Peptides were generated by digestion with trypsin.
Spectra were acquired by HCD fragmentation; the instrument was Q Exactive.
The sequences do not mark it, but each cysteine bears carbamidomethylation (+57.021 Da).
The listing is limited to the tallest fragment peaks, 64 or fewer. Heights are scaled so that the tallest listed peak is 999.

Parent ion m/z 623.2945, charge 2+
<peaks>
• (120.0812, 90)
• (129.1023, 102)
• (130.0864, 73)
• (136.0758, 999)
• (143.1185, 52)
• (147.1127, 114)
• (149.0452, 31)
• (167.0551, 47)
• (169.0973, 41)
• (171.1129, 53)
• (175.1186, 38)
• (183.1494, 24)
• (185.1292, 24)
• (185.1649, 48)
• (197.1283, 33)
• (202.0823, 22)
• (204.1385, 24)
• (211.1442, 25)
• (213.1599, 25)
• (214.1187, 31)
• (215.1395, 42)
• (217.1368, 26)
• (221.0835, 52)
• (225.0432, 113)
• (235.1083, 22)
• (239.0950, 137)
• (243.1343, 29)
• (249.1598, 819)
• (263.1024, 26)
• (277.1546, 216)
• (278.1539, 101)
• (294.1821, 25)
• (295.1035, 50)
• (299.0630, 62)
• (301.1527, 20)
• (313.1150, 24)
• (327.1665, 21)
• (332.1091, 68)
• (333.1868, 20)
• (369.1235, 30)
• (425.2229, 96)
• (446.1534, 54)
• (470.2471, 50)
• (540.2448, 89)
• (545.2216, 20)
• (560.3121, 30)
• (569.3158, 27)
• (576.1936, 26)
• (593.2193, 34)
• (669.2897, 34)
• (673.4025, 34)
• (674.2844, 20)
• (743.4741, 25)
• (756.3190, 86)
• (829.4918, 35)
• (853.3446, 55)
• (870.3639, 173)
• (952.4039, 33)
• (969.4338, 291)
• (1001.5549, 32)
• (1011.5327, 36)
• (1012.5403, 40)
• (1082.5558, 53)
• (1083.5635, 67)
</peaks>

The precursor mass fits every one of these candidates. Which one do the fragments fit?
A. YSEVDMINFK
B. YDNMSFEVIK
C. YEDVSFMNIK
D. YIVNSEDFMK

The peptide is YIVNSEDFMK (D). Tally of matched b and y ions: 3 for A, 1 for B, 1 for C and 9 for D.

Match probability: 0.99
Fragment ions: 120.0812: imm(F), 129.1023: y1-H2O, 130.0864: y1-NH3, 136.0758: imm(Y), 147.1127: y1, 185.1649: IV-CO internal, 202.0823: NS internal, 213.1599: IV internal, 214.1187: VN internal, 235.1083: DF-CO internal, 249.1598: a2, 263.1024: DF internal, 277.1546: b2, 278.1539: y2, 301.1527: VNS internal, 332.1091: SED internal, 425.2229: y3, 446.1534: NSED internal, 540.2448: y4, 669.2897: y5, 756.3190: y6, 853.3446: y7-NH3, 870.3639: y7, 952.4039: y8-NH3, 969.4338: y8